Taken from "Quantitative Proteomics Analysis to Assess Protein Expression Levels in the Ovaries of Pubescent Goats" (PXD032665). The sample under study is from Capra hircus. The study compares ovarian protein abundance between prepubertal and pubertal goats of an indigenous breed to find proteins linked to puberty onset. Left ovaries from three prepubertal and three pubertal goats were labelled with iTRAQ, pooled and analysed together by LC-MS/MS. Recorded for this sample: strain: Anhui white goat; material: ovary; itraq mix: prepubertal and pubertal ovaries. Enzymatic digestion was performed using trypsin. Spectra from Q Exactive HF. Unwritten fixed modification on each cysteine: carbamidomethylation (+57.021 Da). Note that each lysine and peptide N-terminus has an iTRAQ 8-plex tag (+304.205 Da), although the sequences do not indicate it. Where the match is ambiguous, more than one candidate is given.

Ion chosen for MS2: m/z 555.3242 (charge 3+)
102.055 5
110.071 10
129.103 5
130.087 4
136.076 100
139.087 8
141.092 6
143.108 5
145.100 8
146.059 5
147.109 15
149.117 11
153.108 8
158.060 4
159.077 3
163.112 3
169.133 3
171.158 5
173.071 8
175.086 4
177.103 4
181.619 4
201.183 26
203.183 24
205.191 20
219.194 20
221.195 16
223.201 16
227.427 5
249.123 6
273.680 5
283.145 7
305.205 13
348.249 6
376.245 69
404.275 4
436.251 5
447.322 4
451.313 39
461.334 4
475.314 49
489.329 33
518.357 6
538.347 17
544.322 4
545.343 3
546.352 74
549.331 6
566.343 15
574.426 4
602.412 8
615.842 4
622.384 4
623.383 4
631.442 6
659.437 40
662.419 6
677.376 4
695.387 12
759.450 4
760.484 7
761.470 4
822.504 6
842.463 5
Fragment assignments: 451.313 (y1 +K) | 566.343 (y2 +D) | 695.387 (y3 +E) | 842.463 (y4 +F) | 376.245 (b1 +A) | 475.314 (b2 +V) | 546.352 (b3 +A) | 659.437 (b4 +L) | 822.504 (b5 +Y) | 677.376 (y3-H2O) | 348.249 (a1) | 447.322 (a2) | 518.357 (a3) | 631.442 (a4) | 102.055 (E immonium) | 136.076 (Y immonium)
ID: AVALYFEDK
Confidence: 0.90
Mods: only the fixed ones
Calculated monoisotopic mass: 1662.9442 Da
Error: +3.9 ppm
Bond coverage: 8 of 8
Neutral mass: 1662.951 Da